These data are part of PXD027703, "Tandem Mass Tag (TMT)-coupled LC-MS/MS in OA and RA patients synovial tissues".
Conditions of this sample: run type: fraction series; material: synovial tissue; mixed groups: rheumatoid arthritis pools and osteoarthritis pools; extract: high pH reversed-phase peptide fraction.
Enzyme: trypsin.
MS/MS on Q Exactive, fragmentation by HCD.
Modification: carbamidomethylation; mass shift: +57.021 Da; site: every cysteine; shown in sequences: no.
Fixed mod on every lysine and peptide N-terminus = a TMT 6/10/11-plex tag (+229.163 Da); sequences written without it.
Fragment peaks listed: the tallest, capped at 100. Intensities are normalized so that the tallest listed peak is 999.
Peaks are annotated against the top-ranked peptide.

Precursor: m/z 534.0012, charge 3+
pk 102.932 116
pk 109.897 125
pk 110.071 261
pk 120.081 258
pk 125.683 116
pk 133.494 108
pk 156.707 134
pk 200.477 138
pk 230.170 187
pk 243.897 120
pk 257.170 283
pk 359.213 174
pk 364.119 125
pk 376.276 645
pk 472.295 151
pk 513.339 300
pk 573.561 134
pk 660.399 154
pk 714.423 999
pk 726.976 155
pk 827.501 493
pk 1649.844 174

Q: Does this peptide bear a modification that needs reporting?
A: No, there is none to report.

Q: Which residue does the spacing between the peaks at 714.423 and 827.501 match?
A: The gap amounts to 113.078; the matching residue is leucine or isoleucine (L/I) at residue mass 113.084.

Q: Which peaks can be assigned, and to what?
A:
| m/z | ion |
|---|---|
| 376.276 | y1 |
| 513.339 | y2 |
| 257.170 | y2(2+) |
| 660.399 | y3 |
| 359.213 | b1 |
| 472.295 | b2 |
| 714.423 | b4 |
| 827.501 | b5 |
| 110.071 | imm. H |
| 120.081 | imm. F |
| 230.170 | intact tag |

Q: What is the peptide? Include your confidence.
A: EIIELLFHK 99%

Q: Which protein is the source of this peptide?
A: Guanine nucleotide exchange factor VAV2 (VAV2, P52735), residues 448 to 456.

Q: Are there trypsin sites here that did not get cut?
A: None were missed.